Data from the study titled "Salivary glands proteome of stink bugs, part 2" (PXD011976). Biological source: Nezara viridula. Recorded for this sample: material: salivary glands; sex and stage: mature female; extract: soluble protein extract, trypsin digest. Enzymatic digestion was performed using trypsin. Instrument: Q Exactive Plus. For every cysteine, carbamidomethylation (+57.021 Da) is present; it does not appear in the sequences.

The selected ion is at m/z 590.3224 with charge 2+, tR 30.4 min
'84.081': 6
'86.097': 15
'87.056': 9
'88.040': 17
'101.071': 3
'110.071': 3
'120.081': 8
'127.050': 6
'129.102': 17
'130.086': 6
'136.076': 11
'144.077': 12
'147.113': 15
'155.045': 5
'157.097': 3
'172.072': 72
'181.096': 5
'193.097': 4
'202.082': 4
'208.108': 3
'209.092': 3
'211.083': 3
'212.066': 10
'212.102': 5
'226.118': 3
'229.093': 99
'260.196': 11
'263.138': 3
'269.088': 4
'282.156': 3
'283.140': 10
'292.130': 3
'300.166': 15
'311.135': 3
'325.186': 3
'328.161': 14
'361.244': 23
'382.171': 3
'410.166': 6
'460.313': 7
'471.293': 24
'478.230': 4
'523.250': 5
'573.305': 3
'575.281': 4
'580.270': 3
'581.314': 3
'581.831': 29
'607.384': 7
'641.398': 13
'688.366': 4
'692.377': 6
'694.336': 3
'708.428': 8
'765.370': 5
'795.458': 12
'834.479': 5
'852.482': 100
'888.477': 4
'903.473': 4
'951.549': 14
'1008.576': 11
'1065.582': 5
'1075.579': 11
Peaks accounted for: 852.482 y8, 229.093 b3, 172.072 b2, 361.244 y3, 129.102 y1-H2O, 147.113 y1, 86.097 imm. L/I, 300.166 a4, 328.161 b4, 951.549 y9, 795.458 y7, 144.077 a2, 1008.576 y10, 260.196 y2, 212.066 b3-NH3, 87.056 a1, 708.428 y6, 120.081 imm. F, 607.384 y5, 460.313 y4, 84.081 imm. K-NH3, 130.086 y1-NH3, 155.045 b2-NH3, 834.479 y8-H2O, 581.314 precursor-H2O++, 311.135 b4-NH3, 157.097 internal GV, 211.083 b3-H2O
Matches: {"NGGVGSTFVTLK": "near certain, 99%"}
Mods: none
Formula: C52H86N14O17
Calculated monoisotopic mass: 1178.6295 Da
Precursor error: +0.6 ppm
Cleavages seen: 10 of 11
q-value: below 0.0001
Protein match: Neuropeptide (NEZAVI_LOCUS12222, A0A9P0HKX8)
Organism: Nezara viridula
Residues the ladder does not order: N1-G2